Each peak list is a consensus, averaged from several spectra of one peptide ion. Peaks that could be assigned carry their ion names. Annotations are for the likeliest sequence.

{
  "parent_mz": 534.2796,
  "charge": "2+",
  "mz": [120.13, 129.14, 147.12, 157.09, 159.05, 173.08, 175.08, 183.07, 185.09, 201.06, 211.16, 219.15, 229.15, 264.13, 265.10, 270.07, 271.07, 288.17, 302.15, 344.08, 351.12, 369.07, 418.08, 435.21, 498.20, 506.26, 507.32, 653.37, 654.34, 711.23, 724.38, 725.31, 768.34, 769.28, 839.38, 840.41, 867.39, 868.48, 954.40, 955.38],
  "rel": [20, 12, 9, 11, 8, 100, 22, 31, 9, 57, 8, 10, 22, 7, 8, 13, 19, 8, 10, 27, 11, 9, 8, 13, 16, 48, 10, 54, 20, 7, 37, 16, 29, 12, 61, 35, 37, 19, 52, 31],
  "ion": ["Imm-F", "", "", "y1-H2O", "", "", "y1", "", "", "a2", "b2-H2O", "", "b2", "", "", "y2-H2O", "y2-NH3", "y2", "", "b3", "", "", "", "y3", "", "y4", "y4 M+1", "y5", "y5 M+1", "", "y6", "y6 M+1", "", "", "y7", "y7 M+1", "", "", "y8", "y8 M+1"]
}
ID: LDDAFAFIR
How sure: high, 99%
Molecular formula: C50H74N12O14 | Monoisotopic mass: 1066.5447 Da | Matched intensity: 63%

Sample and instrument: Sample origin: Zea mays. Fragmentation was carried out by HCD. Expect fragment mass errors of up to 0.5 m/z.